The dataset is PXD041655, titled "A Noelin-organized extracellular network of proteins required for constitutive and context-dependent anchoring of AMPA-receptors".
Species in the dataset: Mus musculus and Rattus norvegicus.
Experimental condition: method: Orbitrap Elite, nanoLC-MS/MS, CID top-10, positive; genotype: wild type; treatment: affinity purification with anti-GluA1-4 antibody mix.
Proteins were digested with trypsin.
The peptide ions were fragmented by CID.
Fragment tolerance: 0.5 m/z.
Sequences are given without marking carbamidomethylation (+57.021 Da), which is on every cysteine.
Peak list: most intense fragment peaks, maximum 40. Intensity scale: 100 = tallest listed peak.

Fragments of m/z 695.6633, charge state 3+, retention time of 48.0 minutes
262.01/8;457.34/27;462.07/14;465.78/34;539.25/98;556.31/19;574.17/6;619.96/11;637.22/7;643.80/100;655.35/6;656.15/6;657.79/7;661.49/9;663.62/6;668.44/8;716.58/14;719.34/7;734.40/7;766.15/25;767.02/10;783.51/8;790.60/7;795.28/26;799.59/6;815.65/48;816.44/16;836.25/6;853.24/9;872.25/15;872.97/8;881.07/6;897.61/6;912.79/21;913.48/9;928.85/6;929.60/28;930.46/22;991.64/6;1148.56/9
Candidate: DLNIVVHVQHYENM[+15.9949]DSR
Confidence: 0.99
Modifications: oxidation on M14; Molecular formula: C88H137N27O30S; Theoretical neutral mass: 2083.9745 Da; Precursor mass error: -3.1 ppm; Share of listed intensity explained: 27%; Bond coverage: 6 of 16; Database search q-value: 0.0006; Source protein: Protein shisa-9 (Shisa9, Q9CZN4); Species: Mus musculus; Observed mass: 2083.968 Da; Residues whose order the peaks leave open: D1-L2, N3-I4, H7-H10, Y11-D15, S16-R17
Assigned peaks:
mz,ion
815.65,y13++
465.78,y7++
766.15,y12++
912.79,b15++
872.25,y14++ or b8-H2O
716.58,y11++
619.96,y15+++ or y5-H2O
262.01,y2
637.22,b6-NH3
928.85,y15++